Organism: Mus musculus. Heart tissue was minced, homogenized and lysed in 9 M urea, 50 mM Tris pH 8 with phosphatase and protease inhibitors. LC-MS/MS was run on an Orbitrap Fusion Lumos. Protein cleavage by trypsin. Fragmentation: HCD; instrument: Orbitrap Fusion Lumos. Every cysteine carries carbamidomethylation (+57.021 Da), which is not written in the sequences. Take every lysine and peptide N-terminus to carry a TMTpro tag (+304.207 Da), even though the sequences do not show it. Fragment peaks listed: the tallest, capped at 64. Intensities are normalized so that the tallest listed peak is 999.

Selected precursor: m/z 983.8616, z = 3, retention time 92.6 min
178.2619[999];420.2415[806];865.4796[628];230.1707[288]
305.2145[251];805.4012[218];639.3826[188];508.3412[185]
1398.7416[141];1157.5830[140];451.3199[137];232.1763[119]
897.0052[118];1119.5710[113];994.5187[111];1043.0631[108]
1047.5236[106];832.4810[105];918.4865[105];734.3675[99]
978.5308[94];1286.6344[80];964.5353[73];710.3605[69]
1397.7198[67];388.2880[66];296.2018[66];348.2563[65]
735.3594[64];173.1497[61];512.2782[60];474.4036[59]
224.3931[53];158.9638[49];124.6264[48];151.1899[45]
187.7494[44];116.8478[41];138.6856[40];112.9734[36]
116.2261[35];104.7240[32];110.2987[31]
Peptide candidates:
#1 N(deam)AENAIEALKEYEPEMGK - 0.98
Calculated monoisotopic mass: 2948.5623 Da; Bond coverage: 12 of 17; Measured neutral mass: 2948.563 Da
Explained peaks:
- 451.3199: y1 +K
- 508.3412: y2 +G
- 639.3826: y3 +M
- 865.4796: y5 +PE
- 994.5187: y6 +E
- 1157.5830: y7 +Y
- 1286.6344: y8 +E
- 420.2415: b1 +N(deam)
- 734.3675: b4 +AEN
- 805.4012: b5 +A
- 918.4865: b6 +I
- 1047.5236: b7 +E
- 832.4810: b10(2+) +ALK
- 897.0052: b11(2+) +E
- 978.5308: b12(2+) +Y
- 1043.0631: b13(2+) +E
- 305.2145: cleaved tag